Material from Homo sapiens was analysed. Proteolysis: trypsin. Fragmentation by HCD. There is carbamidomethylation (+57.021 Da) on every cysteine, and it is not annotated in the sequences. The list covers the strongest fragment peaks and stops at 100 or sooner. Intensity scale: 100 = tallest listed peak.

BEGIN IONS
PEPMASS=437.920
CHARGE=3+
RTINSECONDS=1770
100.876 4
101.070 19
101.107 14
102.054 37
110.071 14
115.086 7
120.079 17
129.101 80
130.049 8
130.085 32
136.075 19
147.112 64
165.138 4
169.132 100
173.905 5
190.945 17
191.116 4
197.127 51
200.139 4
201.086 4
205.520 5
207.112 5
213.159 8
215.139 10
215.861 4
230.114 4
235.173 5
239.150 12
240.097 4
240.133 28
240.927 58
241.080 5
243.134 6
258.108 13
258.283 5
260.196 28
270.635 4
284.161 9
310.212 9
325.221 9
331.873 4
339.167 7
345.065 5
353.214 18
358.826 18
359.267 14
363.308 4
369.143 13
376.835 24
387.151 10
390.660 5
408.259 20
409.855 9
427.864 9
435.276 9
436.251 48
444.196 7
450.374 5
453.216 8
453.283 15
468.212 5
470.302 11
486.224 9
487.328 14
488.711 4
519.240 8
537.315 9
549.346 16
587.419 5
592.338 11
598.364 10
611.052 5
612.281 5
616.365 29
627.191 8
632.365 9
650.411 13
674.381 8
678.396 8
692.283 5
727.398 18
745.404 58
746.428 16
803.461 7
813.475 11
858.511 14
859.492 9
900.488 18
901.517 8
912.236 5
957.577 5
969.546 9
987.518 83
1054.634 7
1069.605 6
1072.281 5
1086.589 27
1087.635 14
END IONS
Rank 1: Q[Deamidated]KPVLEEQVIK, low; QKPVLEEQVIK picked at isotope +1, low
A deamidated peptide is hard to tell from a heavier isotope of the unmodified one.
Measured neutral mass: 1310.738 Da
Peaks accounted for under the best match:
y1-18: 129.101
y1: 147.112
y6: 745.404
b4-18: 436.251
a1: 102.054
y1-17: 130.085
y5: 616.365
y2: 260.196
b2-18: 240.133
imm. Q: 101.070
y6-18: 727.398
b5-18: 549.346
imm. K: 101.107
y3: 359.267
y4: 487.328
int. EEQ-18: 369.143
y4-17: 470.302
int. EEQ: 387.151
y5-18: 598.364
int. KPV: 325.221
int. PVL: 310.212
y9: 1054.634
y8: 957.577